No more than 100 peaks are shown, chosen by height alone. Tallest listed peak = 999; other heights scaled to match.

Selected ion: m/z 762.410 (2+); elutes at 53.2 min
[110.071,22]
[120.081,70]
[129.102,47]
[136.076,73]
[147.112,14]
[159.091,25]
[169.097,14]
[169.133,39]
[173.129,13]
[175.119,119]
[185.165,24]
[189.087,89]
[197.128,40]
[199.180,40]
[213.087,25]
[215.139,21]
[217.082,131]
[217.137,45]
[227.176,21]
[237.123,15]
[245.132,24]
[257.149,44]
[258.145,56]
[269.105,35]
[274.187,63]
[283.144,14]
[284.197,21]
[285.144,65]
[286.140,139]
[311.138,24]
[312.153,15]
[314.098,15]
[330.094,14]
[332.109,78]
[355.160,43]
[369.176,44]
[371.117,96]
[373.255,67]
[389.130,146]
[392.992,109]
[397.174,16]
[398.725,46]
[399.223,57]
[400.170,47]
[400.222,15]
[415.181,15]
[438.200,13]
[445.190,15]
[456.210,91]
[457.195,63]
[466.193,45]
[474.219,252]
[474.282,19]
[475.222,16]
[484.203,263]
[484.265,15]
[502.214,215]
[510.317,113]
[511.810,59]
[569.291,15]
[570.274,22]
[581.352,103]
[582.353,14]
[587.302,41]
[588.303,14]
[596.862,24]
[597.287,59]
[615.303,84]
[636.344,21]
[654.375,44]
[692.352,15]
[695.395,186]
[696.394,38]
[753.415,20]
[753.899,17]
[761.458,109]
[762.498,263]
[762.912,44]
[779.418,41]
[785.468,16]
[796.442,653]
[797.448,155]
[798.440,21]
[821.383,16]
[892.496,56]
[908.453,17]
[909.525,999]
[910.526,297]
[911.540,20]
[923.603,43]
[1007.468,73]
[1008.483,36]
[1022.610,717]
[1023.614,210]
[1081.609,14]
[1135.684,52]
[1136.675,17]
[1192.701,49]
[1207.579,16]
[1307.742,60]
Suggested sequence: SEDGLIITNAHVVR
Certainty: firm, 99%
Mods: none
Formula: C65H110N20O22
Calculated mass: 1522.8104 Da
Explained intensity: 75%
Backbone bonds with an ion: 12 of 13
Ions assigned: 110.071 is imm H | 175.119 is y_1 | 189.087 is a_2 | 197.128 is int IT-H2O | 199.180 is int LI-CO | 215.139 is int IT | 217.082 is b_2 | 227.176 is int LI | 274.187 is y_2 | 284.197 is int GLI | 286.140 is int DGL | 314.098 is b_3-H2O | 332.109 is b_3 | 371.117 is b_4-H2O | 373.255 is y_3 | 389.130 is b_4 | 398.725 is y_7 2+ | 399.223 is int DGLI | 400.222 is int DGLI isotope | 415.181 is int EDGL | 474.219 is a_5 | 475.222 is a_5 isotope | 484.203 is b_5-H2O | 502.214 is b_5 | 510.317 is y_4 | 511.810 is y_9 2+ | 581.352 is y_5 | 582.353 is y_5 isotope | 587.302 is a_6 | 588.303 is a_6 isotope | 596.862 is y_11 2+ | 597.287 is b_6-H2O | 615.303 is b_6 | 654.375 is y_12 2+ | 695.395 is y_6 | 696.394 is y_6 isotope | 753.899 is prec-NH3 2+ | 779.418 is y_7-NH3 | 796.442 is y_7 | 797.448 is y_7 isotope | 892.496 is y_8-NH3 | 909.525 is y_8 | 910.526 is y_8 isotope | 1022.610 is y_9 | 1023.614 is y_9 isotope | 1135.684 is y_10 | 1307.742 is y_12

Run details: The sample is from Homo sapiens. The fragments were produced by HCD.